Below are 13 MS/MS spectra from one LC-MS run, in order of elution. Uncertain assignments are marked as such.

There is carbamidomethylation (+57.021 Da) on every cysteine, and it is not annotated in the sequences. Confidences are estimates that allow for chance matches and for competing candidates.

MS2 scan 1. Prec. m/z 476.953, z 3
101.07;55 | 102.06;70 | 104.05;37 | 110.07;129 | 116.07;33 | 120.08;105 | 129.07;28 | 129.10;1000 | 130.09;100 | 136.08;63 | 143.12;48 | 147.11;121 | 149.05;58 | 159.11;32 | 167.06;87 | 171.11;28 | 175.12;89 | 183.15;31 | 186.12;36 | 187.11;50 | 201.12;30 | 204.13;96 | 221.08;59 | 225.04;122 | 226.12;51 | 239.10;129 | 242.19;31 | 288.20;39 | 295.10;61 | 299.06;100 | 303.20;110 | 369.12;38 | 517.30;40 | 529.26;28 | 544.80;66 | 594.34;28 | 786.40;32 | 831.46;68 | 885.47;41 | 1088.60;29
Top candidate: IKVSGLGEKVDVGK - firm
Identified fragments: 102.06 is imm. E; 129.10 is y1-H2O; 130.09 is y1-NH3; 147.11 is y1; 186.12 is y2-H2O; 187.11 is y2-NH3; 204.13 is y2; 242.19 is b2; 303.20 is y3; 517.30 is y5; 544.80 is y11(2+); 594.34 is y12(2+); 831.46 is y8; 1088.60 is y11

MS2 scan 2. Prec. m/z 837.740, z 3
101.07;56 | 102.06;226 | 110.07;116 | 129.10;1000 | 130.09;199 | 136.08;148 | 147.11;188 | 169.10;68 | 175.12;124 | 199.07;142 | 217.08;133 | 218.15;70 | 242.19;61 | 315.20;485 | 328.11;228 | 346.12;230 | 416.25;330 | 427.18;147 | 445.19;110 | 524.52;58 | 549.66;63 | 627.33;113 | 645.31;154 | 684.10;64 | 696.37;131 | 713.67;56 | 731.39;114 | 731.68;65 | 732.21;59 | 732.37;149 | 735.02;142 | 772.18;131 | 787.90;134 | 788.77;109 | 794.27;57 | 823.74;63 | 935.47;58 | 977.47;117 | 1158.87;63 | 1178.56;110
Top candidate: ESEVLKTSDSKEGGEGFTVDTPAK - good
Identified fragments: 102.06 is a1; 129.10 is y1-H2O; 130.09 is y1-NH3; 147.11 is y1; 169.10 is int(PA); 199.07 is b2-H2O; 217.08 is b2; 218.15 is y2; 242.19 is int(LK); 315.20 is y3; 328.11 is b3-H2O; 346.12 is b3; 416.25 is y4; 427.18 is b4-H2O; 445.19 is b4; 645.31 is y13-H2O(2+); 731.39 is y7; 935.47 is y9; 977.47 is y19(2+); 1178.56 is y12

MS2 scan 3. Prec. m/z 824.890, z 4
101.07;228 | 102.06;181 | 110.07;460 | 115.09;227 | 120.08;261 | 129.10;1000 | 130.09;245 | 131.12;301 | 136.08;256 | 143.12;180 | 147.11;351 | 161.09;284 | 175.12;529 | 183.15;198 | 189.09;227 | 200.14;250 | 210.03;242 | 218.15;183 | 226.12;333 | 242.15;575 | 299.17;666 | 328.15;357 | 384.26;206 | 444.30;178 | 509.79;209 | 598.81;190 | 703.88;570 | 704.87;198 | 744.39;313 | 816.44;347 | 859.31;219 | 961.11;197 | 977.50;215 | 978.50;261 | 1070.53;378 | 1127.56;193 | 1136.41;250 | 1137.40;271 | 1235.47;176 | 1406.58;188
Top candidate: TSNLSENCHLYEESPQPIGSLGHDADLRR picked at isotope +1 - fair; or TSNLSEN[+0.9840]CHLYEESPQPIGSLGHDADLRR - speculative; or TSN[+0.9840]LSENCHLYEESPQPIGSLGHDADLRR - speculative
Identified fragments for the leading candidate: 101.07 is imm. Q; 102.06 is imm. E; 110.07 is imm. H; 136.08 is imm. Y; 161.09 is a2; 175.12 is y1; 189.09 is b2; 444.30 is y3; 598.81 is y11(2+); 703.88 is y13(2+); 816.44 is y15(2+); 1070.53 is y19(2+)

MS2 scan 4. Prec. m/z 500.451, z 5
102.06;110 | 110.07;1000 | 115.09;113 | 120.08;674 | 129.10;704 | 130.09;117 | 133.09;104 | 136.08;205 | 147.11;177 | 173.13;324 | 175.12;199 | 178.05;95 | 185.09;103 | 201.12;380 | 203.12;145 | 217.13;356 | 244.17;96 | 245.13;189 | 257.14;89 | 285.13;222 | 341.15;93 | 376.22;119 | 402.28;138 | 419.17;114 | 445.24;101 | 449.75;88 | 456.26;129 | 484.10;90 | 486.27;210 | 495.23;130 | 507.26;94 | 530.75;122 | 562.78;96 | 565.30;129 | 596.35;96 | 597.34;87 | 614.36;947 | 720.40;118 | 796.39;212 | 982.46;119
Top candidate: [+43.0058]-LSPFMADIRDAPQDFHPDRVK - good
Identified fragments: 110.07 is imm. H; 120.08 is imm. F; 129.10 is a1; 130.09 is y1-NH3; 147.11 is y1; 185.09 is int(SP); 217.13 is int(PF-CO); 245.13 is int(PF); 257.14 is int(FH-CO); 285.13 is int(FH); 341.15 is int(PQD); 376.22 is y6(2+); 402.28 is y3; 449.75 is y7(2+); 456.26 is int(ADIR); 507.26 is y8(2+); 562.78 is y9-NH3(2+); 565.30 is y14(3+); 596.35 is y5-H2O; 597.34 is y5-NH3; 614.36 is y5; 982.46 is b17-H2O(2+)

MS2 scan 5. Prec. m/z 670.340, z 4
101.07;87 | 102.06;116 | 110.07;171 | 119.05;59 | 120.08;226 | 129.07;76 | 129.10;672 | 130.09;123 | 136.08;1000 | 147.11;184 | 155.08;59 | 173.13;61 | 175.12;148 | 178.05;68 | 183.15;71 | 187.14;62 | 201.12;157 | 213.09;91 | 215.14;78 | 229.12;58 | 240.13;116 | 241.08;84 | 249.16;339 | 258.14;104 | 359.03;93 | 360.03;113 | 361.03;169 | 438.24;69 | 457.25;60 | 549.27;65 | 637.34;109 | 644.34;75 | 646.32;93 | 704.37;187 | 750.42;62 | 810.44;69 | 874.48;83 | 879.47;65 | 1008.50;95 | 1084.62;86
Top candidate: YIEERLHTLEEEKEELAQYQK - good
Identified fragments: 101.07 is imm. Q; 102.06 is imm. E; 110.07 is imm. H; 129.10 is y1-H2O; 130.09 is y1-NH3; 136.08 is imm. Y; 147.11 is y1; 187.14 is int(TL-CO); 215.14 is int(TL); 249.16 is a2; 258.14 is y2-NH3; 438.24 is y3; 549.27 is y4-NH3; 637.34 is y5; 750.42 is y6; 879.47 is y7; 1008.50 is y8

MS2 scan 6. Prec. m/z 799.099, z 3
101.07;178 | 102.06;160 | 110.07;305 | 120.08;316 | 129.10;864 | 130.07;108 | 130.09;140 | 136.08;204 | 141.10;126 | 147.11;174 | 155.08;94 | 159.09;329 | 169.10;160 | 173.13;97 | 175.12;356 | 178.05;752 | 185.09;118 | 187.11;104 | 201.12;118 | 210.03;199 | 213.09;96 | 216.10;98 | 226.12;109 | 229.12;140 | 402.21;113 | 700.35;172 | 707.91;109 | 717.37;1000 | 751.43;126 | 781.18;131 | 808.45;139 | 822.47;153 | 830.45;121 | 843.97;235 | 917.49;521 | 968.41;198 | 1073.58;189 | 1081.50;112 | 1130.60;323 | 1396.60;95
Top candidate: KPVKHTAMVSWGGVSIPNSPFR - good
Identified fragments: 110.07 is imm. H; 120.08 is imm. F; 159.09 is imm. W; 169.10 is int(VS-H2O); 173.13 is int(SI-CO); 175.12 is y1; 185.09 is int(SP); 187.11 is int(VS); 201.12 is int(SI); 402.21 is y3-NH3; 700.35 is y6-NH3; 717.37 is y6; 830.45 is y7; 917.49 is y8; 1073.58 is y10; 1130.60 is y11

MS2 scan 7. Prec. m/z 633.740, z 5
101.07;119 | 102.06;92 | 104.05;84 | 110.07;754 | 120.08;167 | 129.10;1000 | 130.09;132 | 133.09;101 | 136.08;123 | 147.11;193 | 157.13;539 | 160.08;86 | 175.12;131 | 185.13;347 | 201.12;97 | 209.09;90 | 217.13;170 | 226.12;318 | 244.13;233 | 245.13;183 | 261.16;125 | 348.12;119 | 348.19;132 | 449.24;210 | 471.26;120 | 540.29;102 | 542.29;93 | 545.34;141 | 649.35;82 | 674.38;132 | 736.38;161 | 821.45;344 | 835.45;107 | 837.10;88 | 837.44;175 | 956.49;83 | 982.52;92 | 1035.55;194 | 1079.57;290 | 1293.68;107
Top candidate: IALDKNPETRPSAAQLLEHPFVSSITSNK picked at isotope +1 - fair; or IALDKN[+0.9840]PETRPSAAQLLEHPFVSSITSNK - speculative; or IALDKNPETRPSAAQ[+0.9840]LLEHPFVSSITSNK - speculative
Identified fragments for the leading candidate: 101.07 is imm. Q; 102.06 is imm. E; 110.07 is imm. H; 120.08 is imm. F; 129.10 is y1-H2O; 130.09 is y1-NH3; 147.11 is y1; 157.13 is a2; 185.13 is b2; 201.12 is int(SI); 217.13 is int(PF-CO); 244.13 is y2-NH3; 245.13 is int(PF); 261.16 is y2; 348.19 is y3; 449.24 is y4; 471.26 is int(LDKN); 540.29 is y10(2+); 649.35 is y6; 736.38 is y7; 835.45 is y8; 837.10 is y23(3+); 837.44 is y23(3+) M+1; 956.49 is y18-NH3(2+); 982.52 is b9; 1079.57 is y10

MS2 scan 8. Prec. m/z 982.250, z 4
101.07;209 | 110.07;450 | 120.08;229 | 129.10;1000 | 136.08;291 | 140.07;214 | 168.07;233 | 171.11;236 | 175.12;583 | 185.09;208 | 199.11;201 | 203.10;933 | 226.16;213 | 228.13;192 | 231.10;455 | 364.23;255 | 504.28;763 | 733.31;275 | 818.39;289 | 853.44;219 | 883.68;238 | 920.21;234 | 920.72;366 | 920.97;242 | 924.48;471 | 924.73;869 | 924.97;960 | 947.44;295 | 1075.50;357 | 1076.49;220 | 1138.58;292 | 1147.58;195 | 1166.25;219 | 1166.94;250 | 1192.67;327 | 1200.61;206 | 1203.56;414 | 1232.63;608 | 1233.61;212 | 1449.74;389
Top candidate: TEPTGPKLEALRAEVSKLEQQCQKQQEQADSLER picked at isotope +1 - tentative
Identified fragments: 101.07 is imm. Q; 175.12 is y1; 203.10 is a2; 231.10 is b2; 504.28 is y4; 818.39 is y7; 947.44 is y8; 1075.50 is y9; 1203.56 is y10

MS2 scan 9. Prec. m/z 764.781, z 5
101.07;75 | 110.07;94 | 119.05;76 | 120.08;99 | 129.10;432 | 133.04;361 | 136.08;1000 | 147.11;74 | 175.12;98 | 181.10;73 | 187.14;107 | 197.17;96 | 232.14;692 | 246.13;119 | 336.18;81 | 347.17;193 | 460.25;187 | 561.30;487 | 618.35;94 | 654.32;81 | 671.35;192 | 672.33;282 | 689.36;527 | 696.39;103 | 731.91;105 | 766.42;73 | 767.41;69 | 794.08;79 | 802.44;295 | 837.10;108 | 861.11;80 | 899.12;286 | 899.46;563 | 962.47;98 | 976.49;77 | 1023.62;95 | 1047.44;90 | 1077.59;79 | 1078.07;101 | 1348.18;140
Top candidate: KLLLFDRHPDGVASVSFRDPEEADYCIQTLDGR - firm
Identified fragments: 101.07 is imm. Q; 110.07 is imm. H; 120.08 is imm. F; 133.04 is imm. C(cam); 136.08 is imm. Y; 175.12 is y1; 232.14 is y2; 336.18 is y6-H2O(2+); 347.17 is y3; 460.25 is y4; 561.30 is y5; 618.35 is b10(2+); 671.35 is y6-H2O; 672.33 is y6-NH3; 689.36 is y6; 696.39 is b12(2+); 731.91 is b13(2+); 766.42 is b14-H2O(2+); 794.08 is b21(3+); 802.44 is y7; 837.10 is b22(3+); 899.12 is b24(3+); 899.46 is b24(3+) M+1; 962.47 is y8; 1023.62 is b8; 1077.59 is b19(2+); 1348.18 is b24(2+)

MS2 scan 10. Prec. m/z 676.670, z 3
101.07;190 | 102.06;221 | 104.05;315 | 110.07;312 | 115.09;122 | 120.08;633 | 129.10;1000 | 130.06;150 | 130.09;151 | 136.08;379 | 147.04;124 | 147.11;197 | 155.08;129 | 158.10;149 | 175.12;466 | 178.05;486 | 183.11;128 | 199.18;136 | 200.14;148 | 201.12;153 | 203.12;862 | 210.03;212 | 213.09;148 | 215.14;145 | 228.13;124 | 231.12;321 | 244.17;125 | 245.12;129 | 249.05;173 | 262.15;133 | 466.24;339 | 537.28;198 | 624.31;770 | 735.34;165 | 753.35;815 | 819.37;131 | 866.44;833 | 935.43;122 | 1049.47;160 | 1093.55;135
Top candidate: MVTKNDVM[+15.9949]NLLESAGFSR - good
Identified fragments: 102.06 is imm. E; 104.05 is imm. M; 120.08 is imm. F; 175.12 is y1; 183.11 is int(VT-H2O); 200.14 is int(NL-CO); 201.12 is int(VT); 203.12 is a2; 228.13 is int(NL); 231.12 is b2; 245.12 is y2-NH3; 262.15 is y2; 466.24 is y4; 537.28 is y5; 624.31 is y6; 735.34 is y7-H2O; 753.35 is y7; 866.44 is y8; 935.43 is b8; 1049.47 is b9; 1093.55 is y10

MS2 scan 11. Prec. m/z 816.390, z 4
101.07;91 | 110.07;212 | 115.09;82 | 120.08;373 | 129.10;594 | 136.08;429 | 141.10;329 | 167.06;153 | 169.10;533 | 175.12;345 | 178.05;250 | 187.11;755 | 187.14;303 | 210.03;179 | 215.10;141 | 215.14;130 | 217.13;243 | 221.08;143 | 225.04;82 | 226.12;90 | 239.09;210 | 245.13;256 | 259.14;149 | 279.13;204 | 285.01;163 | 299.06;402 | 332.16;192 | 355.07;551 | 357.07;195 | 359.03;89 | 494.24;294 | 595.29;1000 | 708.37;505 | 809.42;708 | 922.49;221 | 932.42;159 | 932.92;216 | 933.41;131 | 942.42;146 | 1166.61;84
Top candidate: DVPAYSQDTFKVHYENN[+0.9840]SPFLTITSMTR - speculative; or DVPAYSQDTFKVHYEN[+0.9840]NSPFLTITSMTR - speculative; or DVPAYSQ[+0.9840]DTFKVHYENNSPFLTITSMTR - speculative
Identified fragments for the leading candidate: 101.07 is imm. Q; 110.07 is imm. H; 120.08 is imm. F; 136.08 is imm. Y; 141.10 is int(PA-CO); 169.10 is int(PA); 175.12 is y1; 187.11 is a2; 187.14 is int(LT-CO); 215.10 is b2; 215.14 is int(LT); 217.13 is int(PF-CO); 245.13 is int(PF); 259.14 is y2-NH3; 332.16 is int(PAY); 494.24 is y4; 595.29 is y5; 708.37 is y6; 809.42 is y7; 922.49 is y8; 1166.61 is y10

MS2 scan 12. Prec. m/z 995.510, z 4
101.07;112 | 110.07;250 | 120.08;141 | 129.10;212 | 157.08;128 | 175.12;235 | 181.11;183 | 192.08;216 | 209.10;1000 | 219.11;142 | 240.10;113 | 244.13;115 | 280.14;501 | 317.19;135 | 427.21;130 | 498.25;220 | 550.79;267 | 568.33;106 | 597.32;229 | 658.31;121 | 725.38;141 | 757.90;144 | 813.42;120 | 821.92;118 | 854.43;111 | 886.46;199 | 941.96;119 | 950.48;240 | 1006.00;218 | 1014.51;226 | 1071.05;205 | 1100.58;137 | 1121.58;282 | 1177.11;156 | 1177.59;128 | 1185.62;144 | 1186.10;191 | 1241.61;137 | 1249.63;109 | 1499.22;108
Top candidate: AHAFAVQQKEQELQQTLQQEQSVLDQLRGEAEAAR picked at isotope +1 - good
Identified fragments: 101.07 is imm. Q; 110.07 is imm. H; 120.08 is imm. F; 175.12 is y1; 181.11 is a2; 209.10 is b2; 219.11 is int(AF); 280.14 is b3; 317.19 is y3; 427.21 is b4; 498.25 is b5; 550.79 is y10(2+); 597.32 is b6; 725.38 is b7; 757.90 is y14(2+); 813.42 is y15-NH3(2+); 821.92 is y15(2+); 886.46 is y16(2+); 941.96 is y17-NH3(2+); 950.48 is y17(2+); 1006.00 is y18-NH3(2+); 1014.51 is y18(2+); 1071.05 is y19(2+); 1100.58 is y10; 1121.58 is y20(2+); 1177.11 is y21-NH3(2+); 1185.62 is y21(2+); 1249.63 is y22(2+)

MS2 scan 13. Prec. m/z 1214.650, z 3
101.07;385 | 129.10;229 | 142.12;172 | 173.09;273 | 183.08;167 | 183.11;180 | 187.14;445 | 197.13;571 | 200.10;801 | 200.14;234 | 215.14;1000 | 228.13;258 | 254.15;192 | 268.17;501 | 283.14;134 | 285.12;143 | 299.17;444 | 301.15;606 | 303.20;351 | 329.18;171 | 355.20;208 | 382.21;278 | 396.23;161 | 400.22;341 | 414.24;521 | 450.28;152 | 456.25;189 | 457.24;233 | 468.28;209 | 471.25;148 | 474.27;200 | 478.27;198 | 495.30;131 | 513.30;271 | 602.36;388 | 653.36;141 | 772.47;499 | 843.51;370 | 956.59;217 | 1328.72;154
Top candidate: LTAQVASLTSELTTLNATIQQQDQELAGLKQQAK picked at isotope +1 - tentative; or LTAQVASLTSELTTLN[+0.9840]ATIQQQDQELAGLKQQAK - speculative; or LTAQVASLTSELTTLNATIQQQ[+0.9840]DQELAGLKQQAK - speculative; or LTAQVASLTSELTTLNATIQ[+0.9840]QQDQELAGLKQQAK - speculative
Identified fragments for the leading candidate: 101.07 is imm. Q; 129.10 is y1-H2O; 173.09 is int(TA); 187.14 is a2; 197.13 is b2-H2O; 200.10 is int(AQ); 200.14 is y2-H2O; 215.14 is b2; 228.13 is int(QV); 268.17 is b3-H2O; 283.14 is int(TAQ-H2O); 299.17 is int(AQV); 301.15 is int(TAQ); 329.18 is y3-NH3; 396.23 is b4-H2O; 400.22 is int(TAQV); 414.24 is b4; 456.25 is y4-H2O; 457.24 is y4-NH3; 471.25 is int(TIQQ); 474.27 is y4; 495.30 is b5-H2O; 513.30 is b5; 602.36 is y5; 653.36 is b7-H2O; 772.47 is y7; 843.51 is y8; 956.59 is y9; 1328.72 is y12

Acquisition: Origin (species): Homo sapiens. Nuclear protein extracts of untreated PBMCs, split into four fractions, digested and analysed by LC-MS/MS on a Q Exactive high-resolution mass spectrometer. The protease here was trypsin. These are HCD spectra.